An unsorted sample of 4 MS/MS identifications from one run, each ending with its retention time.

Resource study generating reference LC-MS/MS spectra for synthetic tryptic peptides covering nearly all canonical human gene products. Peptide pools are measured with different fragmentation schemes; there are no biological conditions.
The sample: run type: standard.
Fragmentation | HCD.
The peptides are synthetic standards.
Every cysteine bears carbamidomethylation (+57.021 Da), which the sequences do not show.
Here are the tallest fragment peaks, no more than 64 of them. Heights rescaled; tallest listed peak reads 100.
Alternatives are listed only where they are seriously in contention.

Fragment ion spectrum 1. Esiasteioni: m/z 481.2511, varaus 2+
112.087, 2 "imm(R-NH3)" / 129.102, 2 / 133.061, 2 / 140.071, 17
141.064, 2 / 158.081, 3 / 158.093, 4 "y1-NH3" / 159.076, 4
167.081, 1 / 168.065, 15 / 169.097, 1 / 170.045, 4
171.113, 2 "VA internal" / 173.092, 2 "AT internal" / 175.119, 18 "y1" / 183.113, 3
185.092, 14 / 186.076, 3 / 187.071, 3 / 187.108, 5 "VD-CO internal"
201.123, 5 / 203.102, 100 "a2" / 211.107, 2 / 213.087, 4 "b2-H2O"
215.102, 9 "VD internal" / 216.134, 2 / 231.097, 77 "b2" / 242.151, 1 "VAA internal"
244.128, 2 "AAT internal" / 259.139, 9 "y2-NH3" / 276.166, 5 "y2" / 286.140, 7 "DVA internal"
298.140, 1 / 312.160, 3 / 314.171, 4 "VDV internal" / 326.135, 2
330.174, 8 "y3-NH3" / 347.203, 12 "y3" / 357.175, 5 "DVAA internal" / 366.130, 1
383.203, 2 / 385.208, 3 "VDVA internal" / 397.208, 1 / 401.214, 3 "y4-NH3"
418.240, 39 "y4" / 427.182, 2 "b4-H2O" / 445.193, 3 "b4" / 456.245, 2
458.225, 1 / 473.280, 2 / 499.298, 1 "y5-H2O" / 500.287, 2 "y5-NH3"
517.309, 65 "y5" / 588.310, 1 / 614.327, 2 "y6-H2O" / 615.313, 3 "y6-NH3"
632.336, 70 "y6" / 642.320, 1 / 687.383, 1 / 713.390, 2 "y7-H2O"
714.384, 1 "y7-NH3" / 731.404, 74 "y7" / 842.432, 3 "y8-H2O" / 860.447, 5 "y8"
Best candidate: TEVDVAATR
Reliability: 0.99
Next best: none
RT (min): 19.7

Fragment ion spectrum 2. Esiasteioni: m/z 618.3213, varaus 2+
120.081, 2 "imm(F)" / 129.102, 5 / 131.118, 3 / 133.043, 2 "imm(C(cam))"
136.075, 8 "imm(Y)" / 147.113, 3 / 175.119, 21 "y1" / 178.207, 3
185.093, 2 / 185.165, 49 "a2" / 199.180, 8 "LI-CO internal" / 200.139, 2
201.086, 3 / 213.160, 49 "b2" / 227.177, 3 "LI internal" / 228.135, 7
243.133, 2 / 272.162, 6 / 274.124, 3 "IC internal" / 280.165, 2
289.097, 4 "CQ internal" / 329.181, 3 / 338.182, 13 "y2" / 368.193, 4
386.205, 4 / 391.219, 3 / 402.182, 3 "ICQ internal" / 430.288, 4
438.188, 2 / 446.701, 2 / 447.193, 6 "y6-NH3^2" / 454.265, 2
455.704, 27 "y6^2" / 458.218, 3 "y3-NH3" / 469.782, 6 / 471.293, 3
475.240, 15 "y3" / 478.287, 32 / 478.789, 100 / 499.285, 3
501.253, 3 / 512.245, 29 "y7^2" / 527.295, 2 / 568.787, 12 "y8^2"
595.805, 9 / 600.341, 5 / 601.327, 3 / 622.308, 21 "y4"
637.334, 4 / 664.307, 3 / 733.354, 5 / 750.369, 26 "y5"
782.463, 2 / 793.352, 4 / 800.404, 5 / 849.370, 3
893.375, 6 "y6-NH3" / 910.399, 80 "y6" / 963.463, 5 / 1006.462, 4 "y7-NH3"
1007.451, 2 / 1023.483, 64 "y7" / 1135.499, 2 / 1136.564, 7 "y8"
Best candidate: VLICQFHYR
Reliability: 0.99
Next best: none
RT (min): 31.2

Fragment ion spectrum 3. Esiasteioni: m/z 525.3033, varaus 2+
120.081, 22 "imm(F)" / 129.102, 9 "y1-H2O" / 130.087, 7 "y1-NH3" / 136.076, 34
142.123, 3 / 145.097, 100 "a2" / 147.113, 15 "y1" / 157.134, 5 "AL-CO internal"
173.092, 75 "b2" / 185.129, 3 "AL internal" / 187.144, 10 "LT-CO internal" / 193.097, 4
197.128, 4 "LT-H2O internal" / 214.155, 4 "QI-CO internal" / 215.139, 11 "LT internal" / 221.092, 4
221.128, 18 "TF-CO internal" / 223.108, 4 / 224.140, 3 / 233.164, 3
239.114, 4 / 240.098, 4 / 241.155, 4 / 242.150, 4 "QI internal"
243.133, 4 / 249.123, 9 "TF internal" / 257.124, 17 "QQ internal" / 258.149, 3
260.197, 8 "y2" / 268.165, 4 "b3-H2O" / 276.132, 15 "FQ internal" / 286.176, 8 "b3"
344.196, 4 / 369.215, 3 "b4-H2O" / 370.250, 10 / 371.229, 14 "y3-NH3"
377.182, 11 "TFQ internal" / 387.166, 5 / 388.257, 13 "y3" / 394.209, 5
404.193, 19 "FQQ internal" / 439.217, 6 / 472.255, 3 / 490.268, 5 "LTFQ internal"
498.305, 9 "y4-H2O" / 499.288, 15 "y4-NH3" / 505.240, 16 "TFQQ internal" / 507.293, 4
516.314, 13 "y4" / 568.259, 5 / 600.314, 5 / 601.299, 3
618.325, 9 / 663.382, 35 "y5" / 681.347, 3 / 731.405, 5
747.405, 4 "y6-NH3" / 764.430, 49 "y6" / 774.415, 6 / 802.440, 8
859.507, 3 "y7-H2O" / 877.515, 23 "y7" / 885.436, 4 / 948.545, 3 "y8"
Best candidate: TALTFQQIK
Reliability: 0.99
Next best: none
RT (min): 33.3

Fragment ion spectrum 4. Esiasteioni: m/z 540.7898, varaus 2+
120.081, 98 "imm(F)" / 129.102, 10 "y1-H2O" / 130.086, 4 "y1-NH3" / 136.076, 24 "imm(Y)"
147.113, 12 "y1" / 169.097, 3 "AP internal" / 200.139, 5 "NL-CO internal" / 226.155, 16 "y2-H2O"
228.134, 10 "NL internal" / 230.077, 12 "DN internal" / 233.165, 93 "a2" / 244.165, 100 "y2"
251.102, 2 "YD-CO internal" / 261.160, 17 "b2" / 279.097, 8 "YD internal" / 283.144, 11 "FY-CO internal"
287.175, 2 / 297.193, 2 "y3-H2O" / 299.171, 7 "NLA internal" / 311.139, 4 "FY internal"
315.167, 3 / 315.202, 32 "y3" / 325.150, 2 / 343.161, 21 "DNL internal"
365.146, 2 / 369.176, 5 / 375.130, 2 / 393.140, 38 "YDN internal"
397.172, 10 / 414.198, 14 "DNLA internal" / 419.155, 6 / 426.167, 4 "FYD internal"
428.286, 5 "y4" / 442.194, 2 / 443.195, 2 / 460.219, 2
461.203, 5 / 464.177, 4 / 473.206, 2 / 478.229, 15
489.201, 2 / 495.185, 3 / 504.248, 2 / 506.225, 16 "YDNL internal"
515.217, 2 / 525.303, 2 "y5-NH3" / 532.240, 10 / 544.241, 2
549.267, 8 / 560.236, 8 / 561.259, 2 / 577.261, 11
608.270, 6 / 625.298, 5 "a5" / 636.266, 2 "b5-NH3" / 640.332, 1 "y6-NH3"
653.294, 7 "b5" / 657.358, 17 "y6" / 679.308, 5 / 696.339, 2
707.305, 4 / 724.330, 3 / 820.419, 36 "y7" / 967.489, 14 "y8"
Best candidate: IFYDNLAPK
Reliability: 0.99
Next best: none
RT (min): 34.9